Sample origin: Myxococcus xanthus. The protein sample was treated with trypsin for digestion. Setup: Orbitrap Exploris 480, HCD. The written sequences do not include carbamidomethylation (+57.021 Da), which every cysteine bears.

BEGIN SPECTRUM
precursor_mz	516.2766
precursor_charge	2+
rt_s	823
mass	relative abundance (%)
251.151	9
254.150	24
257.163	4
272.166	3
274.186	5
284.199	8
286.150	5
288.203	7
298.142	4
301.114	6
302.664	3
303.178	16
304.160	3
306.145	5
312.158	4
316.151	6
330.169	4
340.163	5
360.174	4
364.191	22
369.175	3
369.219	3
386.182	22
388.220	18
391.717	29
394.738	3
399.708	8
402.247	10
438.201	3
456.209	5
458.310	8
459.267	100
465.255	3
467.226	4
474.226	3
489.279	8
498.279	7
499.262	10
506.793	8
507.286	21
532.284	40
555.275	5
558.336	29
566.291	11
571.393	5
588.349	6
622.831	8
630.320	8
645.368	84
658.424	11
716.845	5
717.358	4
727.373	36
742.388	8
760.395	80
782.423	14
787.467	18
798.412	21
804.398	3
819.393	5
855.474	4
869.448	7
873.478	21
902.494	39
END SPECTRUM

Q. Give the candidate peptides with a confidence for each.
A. GTLDSVGVAGR
Est. probability: 0.99

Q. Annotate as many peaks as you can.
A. 303.178 [y3+]; 402.247 [y4+]; 459.267 [y5+]; 558.336 [y6+]; 645.368 [y7+]; 760.395 [y8+]; 873.478 [y9+]; 286.150 [y3-NH3+]; 742.388 [y8-H2O+]; 855.474 [y9-H2O+]; 254.150 [b3-H2O+]; 369.175 [b4-H2O+]; 456.209 [b5-H2O+]; 555.275 [b6-H2O+]; 298.142 [LDS-H2O internal]; 312.158 [TLD-H2O internal]; 316.151 [LDS internal]; 330.169 [TLD internal]
Probably co-isolated: KDESIAIVR (2+), giving 274.186 [y2+]; 458.310 [y4+]; 571.393 [y5+]; 658.424 [y6+]; 787.467 [y7+]; 902.494 [y8+]